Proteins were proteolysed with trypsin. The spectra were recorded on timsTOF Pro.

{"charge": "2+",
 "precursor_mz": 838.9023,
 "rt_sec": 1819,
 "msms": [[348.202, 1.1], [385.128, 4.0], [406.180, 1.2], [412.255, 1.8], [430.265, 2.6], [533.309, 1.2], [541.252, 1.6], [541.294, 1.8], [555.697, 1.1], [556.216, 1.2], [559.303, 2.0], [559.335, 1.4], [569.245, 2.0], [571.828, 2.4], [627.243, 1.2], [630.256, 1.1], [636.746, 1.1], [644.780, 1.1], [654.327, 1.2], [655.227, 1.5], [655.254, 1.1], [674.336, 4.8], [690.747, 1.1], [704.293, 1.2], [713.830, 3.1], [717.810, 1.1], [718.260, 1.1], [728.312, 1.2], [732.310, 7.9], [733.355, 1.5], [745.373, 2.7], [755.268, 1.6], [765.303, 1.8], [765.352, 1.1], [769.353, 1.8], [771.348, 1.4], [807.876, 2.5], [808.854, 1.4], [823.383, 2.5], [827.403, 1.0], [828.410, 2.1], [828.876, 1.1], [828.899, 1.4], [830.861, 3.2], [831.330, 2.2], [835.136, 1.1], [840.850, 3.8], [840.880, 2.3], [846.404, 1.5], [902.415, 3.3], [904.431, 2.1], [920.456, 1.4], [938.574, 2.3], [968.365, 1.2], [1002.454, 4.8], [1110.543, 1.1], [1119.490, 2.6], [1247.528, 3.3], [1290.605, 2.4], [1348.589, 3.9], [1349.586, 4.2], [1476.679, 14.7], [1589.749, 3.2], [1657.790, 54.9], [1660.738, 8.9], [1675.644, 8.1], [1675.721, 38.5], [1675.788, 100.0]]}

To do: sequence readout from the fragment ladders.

With m/z 838.9023 and charge 2+, the precursor has a neutral mass of 1675.790 Da.

y series, reading in from the C-terminus, initial value water plus a proton (19.018):
y? 406.180: +387.162 = an unresolved gap
y? 569.245: +163.065 = Y
y? 732.310: +163.065 = Y
y? 902.415: +170.105 = a gap that could be A + V, or G + L/I
y? 1247.528: +345.113 = an unresolved gap
y? 1348.589: +101.061 = T
y? 1476.679: +128.090 = K
y? 1589.749: +113.070 = L/I
From the final y ion to the whole peptide (MH+): 87.05 = S

b ions read from the N-terminal end; the starting point is a proton (1.007):
b? 430.265: +429.258 = an unresolved gap
b? 559.303: +129.038 = E
b? 674.336: +115.033 = D
b? 846.404: +172.068 = a gap that could be A + T, or D + G

From b 674.336, y 902.415 and the neutral mass: 101.05 = T
From b 846.404, y 902.415 and the neutral mass: 71.01 = A
From b 846.404, y 732.310 and the neutral mass: 99.09 = V

From these steps alone: SLKTEDTAVYY[387.162]. Each L may be isoleucine.

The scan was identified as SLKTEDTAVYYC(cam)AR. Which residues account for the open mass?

C(cam)AR accounts for the 387.162 gap (calc. 387.169).
Peptide mass: 1675.788 Da (calculated).

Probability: 99%
Matched peaks:
- y3, 406.180
- b4-H2O, 412.255
- b4, 430.265
- b5-H2O, 541.294
- b5, 559.303
- y4, 569.245
- b6, 674.336
- y5, 732.310
- b8-H2O, 828.410
- b8, 846.404
- y7, 902.415
- y10, 1247.528
- y11, 1348.589
- y11 M+1, 1349.586
- y12, 1476.679
- y13, 1589.749